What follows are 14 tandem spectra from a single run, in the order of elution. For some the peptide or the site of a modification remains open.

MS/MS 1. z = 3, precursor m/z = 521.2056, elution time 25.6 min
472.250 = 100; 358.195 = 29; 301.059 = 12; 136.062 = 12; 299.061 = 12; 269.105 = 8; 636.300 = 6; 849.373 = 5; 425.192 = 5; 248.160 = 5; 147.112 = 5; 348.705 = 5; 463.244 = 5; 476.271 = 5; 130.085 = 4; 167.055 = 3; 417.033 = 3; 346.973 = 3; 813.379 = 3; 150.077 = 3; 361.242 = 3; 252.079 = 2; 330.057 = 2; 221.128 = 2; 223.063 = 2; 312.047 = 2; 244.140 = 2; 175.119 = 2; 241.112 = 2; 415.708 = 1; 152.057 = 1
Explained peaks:
130.085	y1-NH3
147.112	y1
241.112	a2
248.160	y2
269.105	b2
361.242	y3
425.192	y8-H3PO4^2+
476.271	y4
636.300	y5
849.373	y8-H3PO4
Hits:
1. MHSTGTGS[Phospho]SC[Carbamidomethyl]DLTK - 0.65
2. MHSTGTGSS[Phospho]C[Carbamidomethyl]DLTK - 0.20
3. MHS[Phospho]TGTGSSC[Carbamidomethyl]DLTK - 0.05
Localization is not certain.

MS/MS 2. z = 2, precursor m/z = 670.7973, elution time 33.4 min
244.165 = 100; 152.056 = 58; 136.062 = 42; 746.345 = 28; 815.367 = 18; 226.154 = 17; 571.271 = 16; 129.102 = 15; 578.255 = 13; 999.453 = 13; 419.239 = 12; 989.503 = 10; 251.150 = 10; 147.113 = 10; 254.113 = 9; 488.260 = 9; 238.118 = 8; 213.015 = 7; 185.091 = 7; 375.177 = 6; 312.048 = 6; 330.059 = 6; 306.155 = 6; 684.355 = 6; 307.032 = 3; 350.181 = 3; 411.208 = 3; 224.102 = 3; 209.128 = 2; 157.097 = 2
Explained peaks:
129.102	y1-H2O
147.113	y1
157.097	a2
185.091	b2
226.154	y2-H2O
244.165	y2
254.113	b3-H3PO4
306.155	int(PAH)
411.208	y7^2+
419.239	int(PAHL)
571.271	y5
684.355	y6
989.503	y9
999.453	b10-H3PO4
Hits:
1. SPS[Phospho]PAHLPDDPK - 0.70
2. S[Phospho]PSPAHLPDDPK - 0.25
Localization is not certain.

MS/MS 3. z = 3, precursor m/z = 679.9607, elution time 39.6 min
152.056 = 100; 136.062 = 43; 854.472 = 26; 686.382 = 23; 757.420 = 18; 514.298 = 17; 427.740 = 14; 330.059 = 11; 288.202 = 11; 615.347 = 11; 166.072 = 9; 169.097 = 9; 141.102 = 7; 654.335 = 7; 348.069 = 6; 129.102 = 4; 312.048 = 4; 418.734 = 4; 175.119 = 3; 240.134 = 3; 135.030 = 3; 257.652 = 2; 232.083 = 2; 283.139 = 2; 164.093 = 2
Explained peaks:
141.102	int(PA-CO)
169.097	int(PA)
175.119	y1
240.134	int(PAA)
257.652	y4^2+
283.139	b3-NH3
288.202	y2
418.734	y8-H2O^2+
427.740	y8^2+
514.298	y4
615.347	y5
654.335	y13^2+
686.382	y6
757.420	y7
854.472	y8
Hits:
1. GNKS[Phospho]PS[Phospho]PPDGSPAATPEIR - 0.75
2. GNKSPS[Phospho]PPDGS[Phospho]PAATPEIR - 0.05
3. GNKS[Phospho]PSPPDGS[Phospho]PAATPEIR - 0.05
Localization is not certain.

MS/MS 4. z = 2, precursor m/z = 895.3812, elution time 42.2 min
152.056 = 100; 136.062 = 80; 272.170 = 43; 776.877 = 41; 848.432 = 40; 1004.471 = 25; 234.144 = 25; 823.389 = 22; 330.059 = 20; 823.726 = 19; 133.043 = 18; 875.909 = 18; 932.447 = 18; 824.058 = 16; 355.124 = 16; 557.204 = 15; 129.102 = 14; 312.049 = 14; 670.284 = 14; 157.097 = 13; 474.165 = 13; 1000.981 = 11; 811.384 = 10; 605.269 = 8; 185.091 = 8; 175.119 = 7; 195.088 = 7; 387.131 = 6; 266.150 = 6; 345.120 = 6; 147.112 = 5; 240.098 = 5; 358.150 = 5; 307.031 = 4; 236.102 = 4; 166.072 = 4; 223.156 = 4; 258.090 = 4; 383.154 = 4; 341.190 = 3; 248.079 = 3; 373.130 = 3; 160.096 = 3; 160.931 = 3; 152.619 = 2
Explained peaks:
129.102	y1-H2O
133.043	imm(C(cam))
147.112	y1
157.097	a2
185.091	b2
234.144	y2
345.120	b3
387.131	int(PC[Carbamidomethyl]E)
474.165	b4
557.204	b5-H2O
670.284	b6-H2O
848.432	y8
Hits:
1. SPC[Carbamidomethyl]ETISS[Phospho]PSSTLESK - 0.60
2. SPC[Carbamidomethyl]ETIS[Phospho]SPSSTLESK - 0.25
3. SPC[Carbamidomethyl]ET[Phospho]ISSPSSTLESK - 0.05
Localization is not certain.

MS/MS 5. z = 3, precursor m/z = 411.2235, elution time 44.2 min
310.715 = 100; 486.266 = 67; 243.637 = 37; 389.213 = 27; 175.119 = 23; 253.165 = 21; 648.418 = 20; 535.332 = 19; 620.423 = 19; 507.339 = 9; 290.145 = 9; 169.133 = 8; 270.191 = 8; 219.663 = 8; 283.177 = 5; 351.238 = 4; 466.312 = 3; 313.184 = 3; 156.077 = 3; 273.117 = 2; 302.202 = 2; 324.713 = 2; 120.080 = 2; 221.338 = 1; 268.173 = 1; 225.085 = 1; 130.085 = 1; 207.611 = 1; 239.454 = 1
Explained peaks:
175.119	y1
243.637	y4^2+
253.165	b2-NH3
268.173	b5-H3PO4^2+
270.191	b2
273.117	y2-NH3
290.145	y2
324.713	b6-H3PO4^2+
389.213	y3
466.312	b4
486.266	y4
535.332	b5-H3PO4
648.418	b6-H3PO4
Hits:
1. IRPVS[Phospho]LPVDR - 0.99

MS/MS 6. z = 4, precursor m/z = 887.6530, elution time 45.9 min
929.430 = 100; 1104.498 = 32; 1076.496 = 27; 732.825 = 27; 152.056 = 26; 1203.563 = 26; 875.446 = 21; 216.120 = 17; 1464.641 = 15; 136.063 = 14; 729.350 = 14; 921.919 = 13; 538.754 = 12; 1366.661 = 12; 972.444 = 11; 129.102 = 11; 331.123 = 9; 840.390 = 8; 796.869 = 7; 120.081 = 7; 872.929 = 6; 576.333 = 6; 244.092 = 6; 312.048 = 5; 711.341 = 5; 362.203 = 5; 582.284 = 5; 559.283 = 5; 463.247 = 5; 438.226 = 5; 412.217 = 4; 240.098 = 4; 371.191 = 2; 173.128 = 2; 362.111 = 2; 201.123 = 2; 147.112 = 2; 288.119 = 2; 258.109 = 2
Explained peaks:
120.081	imm(F)
129.102	y1-H2O
147.112	y1
173.128	a2
201.123	b2
244.092	int(QD)
288.119	int(DAT)
331.123	int(SQD)
362.111	int(PPS[Phospho])
362.203	y3
438.226	y8^2+
463.247	y4
576.333	y5
732.825	y13^2+
796.869	y14^2+
840.390	y15^2+
872.929	y16-H3PO4^2+
875.446	y8
921.919	y16^2+
972.444	y17^2+
1076.496	a11
1104.498	b11
1203.563	b12
1366.661	y13-H3PO4
1464.641	y13
Hits:
1. LSSVSSHDSGFVSQDATYSKPPS[Phospho]PMPSDITSQK - 0.90

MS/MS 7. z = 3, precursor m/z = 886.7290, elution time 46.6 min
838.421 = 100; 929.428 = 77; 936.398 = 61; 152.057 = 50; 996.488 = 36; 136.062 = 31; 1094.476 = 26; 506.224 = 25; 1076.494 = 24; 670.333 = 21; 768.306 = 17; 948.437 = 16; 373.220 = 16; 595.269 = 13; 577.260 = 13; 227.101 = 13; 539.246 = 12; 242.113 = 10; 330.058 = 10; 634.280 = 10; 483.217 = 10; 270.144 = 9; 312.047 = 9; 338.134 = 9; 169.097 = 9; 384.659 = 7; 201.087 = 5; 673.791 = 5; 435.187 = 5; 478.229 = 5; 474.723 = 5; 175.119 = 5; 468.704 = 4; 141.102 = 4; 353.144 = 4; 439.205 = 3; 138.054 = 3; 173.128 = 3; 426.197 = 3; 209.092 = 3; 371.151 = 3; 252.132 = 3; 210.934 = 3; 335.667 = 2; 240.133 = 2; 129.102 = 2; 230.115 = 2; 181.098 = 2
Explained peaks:
141.102	int(PA-CO)
169.097	int(PA)
175.119	y1
201.087	int(AE)
209.092	b2-H2O
227.101	b2
240.133	int(PAA)
335.667	y6-H3PO4^2+
338.134	b3-H2O
373.220	y3
384.659	y6^2+
426.197	int(PQAE)
435.187	b4-H2O
468.704	y8^2+
506.224	b5-H2O
577.260	b6-H2O
595.269	b6
634.280	b7-H2O
670.333	y6-H3PO4
768.306	y6
838.421	y8-H3PO4
936.398	y8
948.437	b10
996.488	y10-H3PO4
1094.476	y10
Hits:
1. EPEPAAGPQAEESATVSAPAPMS[Phospho]PTR - 0.90

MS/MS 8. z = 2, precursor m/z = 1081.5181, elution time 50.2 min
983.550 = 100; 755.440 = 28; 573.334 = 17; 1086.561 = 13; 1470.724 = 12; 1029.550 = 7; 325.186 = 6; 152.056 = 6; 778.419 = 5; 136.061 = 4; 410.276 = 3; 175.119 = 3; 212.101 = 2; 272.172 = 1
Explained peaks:
175.119	y1
272.172	y2
325.186	b3
778.419	y8
1029.550	y11
1086.561	y12
1470.724	y16
Hits:
1. LPNLSS[Phospho]PSAEGPPGPPSGPAPR - 0.65
2. LPNLS[Phospho]SPSAEGPPGPPSGPAPR - 0.20
Localization is not certain.

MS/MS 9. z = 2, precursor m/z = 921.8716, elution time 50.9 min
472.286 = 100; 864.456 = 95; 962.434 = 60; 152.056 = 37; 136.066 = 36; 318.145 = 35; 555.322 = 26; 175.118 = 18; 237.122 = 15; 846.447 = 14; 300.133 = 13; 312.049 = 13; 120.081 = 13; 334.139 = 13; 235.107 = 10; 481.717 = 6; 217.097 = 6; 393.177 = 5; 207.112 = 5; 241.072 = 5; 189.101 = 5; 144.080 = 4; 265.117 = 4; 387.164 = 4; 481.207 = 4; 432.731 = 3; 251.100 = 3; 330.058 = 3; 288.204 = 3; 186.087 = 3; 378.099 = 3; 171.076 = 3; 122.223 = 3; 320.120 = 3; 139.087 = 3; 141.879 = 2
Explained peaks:
120.081	imm(F)
175.118	y1
207.112	a2
217.097	b2-H2O
235.107	b2
237.122	int(TY-CO)
265.117	int(TY)
288.204	y2
318.145	b3-H2O
432.731	y8-H3PO4^2+
472.286	y4
481.207	b4-H2O
481.717	y8^2+
555.322	y5-H3PO4
864.456	y8-H3PO4
962.434	y8
Hits:
1. FSTYS[Phospho]QSPPDT[Phospho]PSLR - 0.45
2. FST[Phospho]YSQSPPDT[Phospho]PSLR - 0.20
3. FSTYSQS[Phospho]PPDT[Phospho]PSLR - 0.20
Localization is not certain.

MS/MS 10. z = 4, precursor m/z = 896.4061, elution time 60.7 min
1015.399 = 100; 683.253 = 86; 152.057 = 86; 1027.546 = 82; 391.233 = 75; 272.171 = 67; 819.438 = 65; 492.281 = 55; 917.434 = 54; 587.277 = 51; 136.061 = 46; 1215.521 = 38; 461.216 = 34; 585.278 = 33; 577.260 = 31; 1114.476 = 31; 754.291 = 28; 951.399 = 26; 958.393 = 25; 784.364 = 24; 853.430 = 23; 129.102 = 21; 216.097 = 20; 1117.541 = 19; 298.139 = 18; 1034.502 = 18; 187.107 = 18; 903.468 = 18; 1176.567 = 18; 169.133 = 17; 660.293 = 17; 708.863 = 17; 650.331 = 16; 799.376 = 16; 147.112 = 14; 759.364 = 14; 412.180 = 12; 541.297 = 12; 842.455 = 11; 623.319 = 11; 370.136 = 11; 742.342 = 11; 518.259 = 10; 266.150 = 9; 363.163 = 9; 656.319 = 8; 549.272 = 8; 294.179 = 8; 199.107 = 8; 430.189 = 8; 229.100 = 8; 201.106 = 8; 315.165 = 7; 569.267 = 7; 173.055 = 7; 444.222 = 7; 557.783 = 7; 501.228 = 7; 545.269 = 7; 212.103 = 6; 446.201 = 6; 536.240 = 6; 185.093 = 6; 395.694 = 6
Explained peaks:
129.102	y1-H2O
147.112	y1
201.106	a2
229.100	b2
294.179	y2
298.139	int(PEA)
315.165	int(LNS)
391.233	y3
412.180	int(PEAN)
430.189	int(SQVD)
461.216	b8^2+
492.281	y4
623.319	y5
708.863	y13-H3PO4^2+
784.364	b7
819.438	y7
1034.502	b9
Hits:
1. MPEANQLHLPNLNSQVDS[Phospho]PSSEKS[Phospho]PVMTPFK - 0.55
2. MPEANQLHLPNLNSQVDS[Phospho]PS[Phospho]SEKSPVMTPFK - 0.10
3. MPEANQLHLPNLNSQVDS[Phospho]PSS[Phospho]EKSPVMTPFK - 0.10
4. MPEANQLHLPNLNS[Phospho]QVDSPSSEKS[Phospho]PVMTPFK - 0.10
Localization is not certain.

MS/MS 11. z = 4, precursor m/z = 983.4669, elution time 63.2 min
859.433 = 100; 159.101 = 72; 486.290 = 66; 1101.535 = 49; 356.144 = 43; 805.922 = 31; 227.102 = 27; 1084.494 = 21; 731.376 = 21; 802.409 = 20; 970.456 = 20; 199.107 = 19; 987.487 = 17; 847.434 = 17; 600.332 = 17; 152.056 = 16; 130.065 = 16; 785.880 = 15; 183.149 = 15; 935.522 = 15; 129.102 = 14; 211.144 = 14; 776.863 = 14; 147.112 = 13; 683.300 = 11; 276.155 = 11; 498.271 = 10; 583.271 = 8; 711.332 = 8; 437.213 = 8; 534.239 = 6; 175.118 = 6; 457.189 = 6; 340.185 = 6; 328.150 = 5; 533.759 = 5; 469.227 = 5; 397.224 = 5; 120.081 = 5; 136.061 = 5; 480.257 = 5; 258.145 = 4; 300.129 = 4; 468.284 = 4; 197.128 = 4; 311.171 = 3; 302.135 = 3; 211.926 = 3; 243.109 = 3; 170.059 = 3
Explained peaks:
129.102	y1-H2O
147.112	y1
183.149	int(PL-CO)
199.107	int(TP)
211.144	int(PL)
227.102	int(PE)
243.109	int(NQ)
258.145	y2-H2O
276.155	y2
300.129	int(NQG)
328.150	int(PET)
340.185	int(PLE)
356.144	int(PEE)
397.224	int(PLW)
457.189	int(TPEE)
468.284	y4-H2O
469.227	int(PEEI)
486.290	y4
498.271	int(PLWT)
583.271	int(PEEIN)
600.332	y5
683.300	b7-NH3
711.332	int(PEEINQ)
731.376	y6
776.863	y14-NH3^2+
802.409	y7
859.433	y8
970.456	y9-NH3
987.487	y9
1084.494	y10-NH3
1101.535	y10
Hits:
1. SAGQENLETLKS[Phospho]PETQAPLWTPEEINQGAMNPLEK - 0.55
2. SAGQENLETLKSPETQAPLWT[Phospho]PEEINQGAMNPLEK - 0.20
3. SAGQENLET[Phospho]LKSPETQAPLWTPEEINQGAMNPLEK - 0.05
4. SAGQENLETLKSPET[Phospho]QAPLWTPEEINQGAMNPLEK - 0.05
Localization is not certain.

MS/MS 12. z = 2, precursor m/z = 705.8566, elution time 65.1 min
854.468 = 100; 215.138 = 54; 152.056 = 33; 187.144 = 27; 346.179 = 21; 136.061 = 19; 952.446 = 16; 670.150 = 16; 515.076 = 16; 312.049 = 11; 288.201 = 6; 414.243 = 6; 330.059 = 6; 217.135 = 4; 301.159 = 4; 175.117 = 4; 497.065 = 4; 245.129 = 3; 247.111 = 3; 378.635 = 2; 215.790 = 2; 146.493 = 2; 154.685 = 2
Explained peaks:
175.117	y1
187.144	a2
215.138	b2
217.135	int(LM-CO)
245.129	int(LM)
288.201	y2
346.179	b3
414.243	y4-H3PO4
854.468	y8-H3PO4
952.446	y8
Hits:
1. TLMLPLTEGS[Phospho]LR - 0.95
2. TLMLPLT[Phospho]EGSLR - 0.05
Localization is not certain.

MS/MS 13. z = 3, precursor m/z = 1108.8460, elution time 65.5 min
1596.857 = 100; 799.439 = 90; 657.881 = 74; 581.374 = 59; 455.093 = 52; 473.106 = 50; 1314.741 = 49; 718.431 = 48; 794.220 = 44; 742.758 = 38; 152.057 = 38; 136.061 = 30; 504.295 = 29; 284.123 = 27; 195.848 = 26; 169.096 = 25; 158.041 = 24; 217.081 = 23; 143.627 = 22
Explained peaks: no ion series assigned
Hits: unassigned

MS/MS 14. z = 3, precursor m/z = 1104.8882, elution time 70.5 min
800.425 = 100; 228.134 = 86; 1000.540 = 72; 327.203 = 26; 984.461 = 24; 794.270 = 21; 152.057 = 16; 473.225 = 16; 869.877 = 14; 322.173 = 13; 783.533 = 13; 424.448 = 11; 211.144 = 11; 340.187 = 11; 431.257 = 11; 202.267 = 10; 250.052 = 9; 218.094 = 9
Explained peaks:
211.144	int(PL)
228.134	b2
327.203	b3
340.187	int(LPE)
800.425	y7
1000.540	y9
Hits:
1. VQVLDTNDLRPLFS[Phospho]PTSYSVSLPENTAIR - 0.30
2. VQVLDTNDLRPLFSPTS[Phospho]YSVSLPENTAIR - 0.10
3. VQVLDTNDLRPLFSPTSYS[Phospho]VSLPENTAIR - 0.05
4. VQVLDTNDLRPLFSPTSY[Phospho]SVSLPENTAIR - 0.05
Localization is not certain.

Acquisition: The sample is from Homo sapiens. Urea lysis, trypsin digestion, Oasis HLB desalting, TiO2 phosphopeptide enrichment; LC-MS/MS on Dionex UltiMate 3000 with Q Exactive Plus, 60 min gradient, data-dependent HCD acquisition. Protein cleavage by trypsin. Instrument = Q Exactive Plus.